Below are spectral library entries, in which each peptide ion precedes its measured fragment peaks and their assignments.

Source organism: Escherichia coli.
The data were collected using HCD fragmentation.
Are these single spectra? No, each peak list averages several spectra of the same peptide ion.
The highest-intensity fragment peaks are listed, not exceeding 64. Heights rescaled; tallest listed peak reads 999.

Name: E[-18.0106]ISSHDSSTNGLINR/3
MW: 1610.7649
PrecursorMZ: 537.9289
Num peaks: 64
120.081 185
124.488 142
124.499 160
124.508 185
124.516 84
124.528 112
124.538 108
124.548 75
124.568 68
129.066 86
136.076 105
140.070 95
143.118 195 int. GL-CO
153.066 71
171.076 133 int. ST-H2O
171.113 75 int. GL
175.119 314 y1
185.092 79
189.087 89 int. ST
197.128 310 a2
199.071 68
203.103 163
215.139 143
232.140 64
240.134 79
253.093 71 int. HD
267.108 81
272.135 140 y2-NH3
289.161 347 y2
299.062 64
300.118 81
301.129 91
301.787 95
345.224 138
371.155 66
385.219 72 y3-NH3
402.245 999 y3
458.308 191
496.209 69
515.330 137 y4
529.345 284
530.786 68
531.287 69
536.245 74 b5
544.319 83
545.328 129
572.351 296 y5
627.248 112
651.273 231 b6
651.356 103
669.367 91 y6-NH3
686.393 162 y6
704.350 76
723.425 70
738.305 224 b7
789.314 70
794.461 132
807.326 155 b8-H2O
819.374 81
825.337 74 b8
906.406 117
908.374 69 b9-H2O
923.503 138
1097.449 66 b11
Confidence in the match: almost certain, 99%

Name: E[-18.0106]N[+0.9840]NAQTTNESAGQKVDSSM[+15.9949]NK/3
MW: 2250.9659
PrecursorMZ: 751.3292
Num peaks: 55
175.118 52
180.615 50
185.163 61
200.102 65 int. AQ
227.066 418 b2
240.131 50
244.092 112 int. NE
261.155 87 y2
275.205 66
312.646 48
312.819 44
323.098 226 b3-H2O
336.312 50
340.122 105
341.109 999 b3
349.112 56 int. SM[+15.9949]N
382.509 61
394.134 58 b4-H2O
403.436 54
407.239 65
412.147 458 b4
422.638 44
429.176 50 int. N[+0.9840]NAQ
439.169 51
506.309 83
508.280 90
537.284 64
555.772 53
567.249 80
582.256 96 y5
605.379 103
619.779 53
634.297 115 y12 2+
695.370 490
695.863 122
697.279 211 y6
707.299 62
710.815 94
724.352 78
734.318 70
755.840 235 y14 2+
796.350 70 y7
798.359 85
806.367 357 y15 2+
824.884 81 y16-CH4SO 2+
848.372 65 y16-NH3 2+
848.899 99
856.891 637 y16 2+
904.404 79
912.407 204 y17-NH3 2+
920.914 105 y17 2+
924.438 80 y8
972.548 78
1109.518 66 y10
1321.217 63
Confidence in the match: highly likely, 85%
Next best: E[-18.0106]NN[+0.9840]AQTTNESAGQKVDSSM[+15.9949]NK (less likely, 15%)

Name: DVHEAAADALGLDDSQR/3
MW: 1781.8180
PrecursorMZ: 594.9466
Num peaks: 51
129.102 300
130.065 53
130.086 103
136.076 304
141.066 52
143.081 54 int. AA
143.118 359
147.113 182
157.133 116 int. AL-CO
158.092 41 y1-NH3
159.076 73
159.091 48
159.113 60
169.133 70
173.092 38
173.129 82
175.119 302 y1
183.113 122
185.128 72 int. AL
185.165 62
186.088 32
187.108 63 a2
187.144 59
197.128 86
201.123 188 int. LD-CO
215.139 98
216.098 96 int. SQ
217.136 130
228.134 225
229.118 85 int. LD
240.097 49
242.150 116 int. ALG
244.165 190
267.110 40 int. HE
286.144 41 int. GLD
300.155 112 int. DAL
352.161 123 b3
390.210 280 y3
405.175 76 b8 2+
481.203 166 b4
505.236 308 y4
552.240 190 b5
620.262 615 y5
623.277 251 b6
694.315 154 b7
733.345 204 y6
790.368 999 y7
809.341 522 b8
880.378 471 b9
903.453 90 y8
1050.487 81 b11
Confidence in the match: almost certain, 99%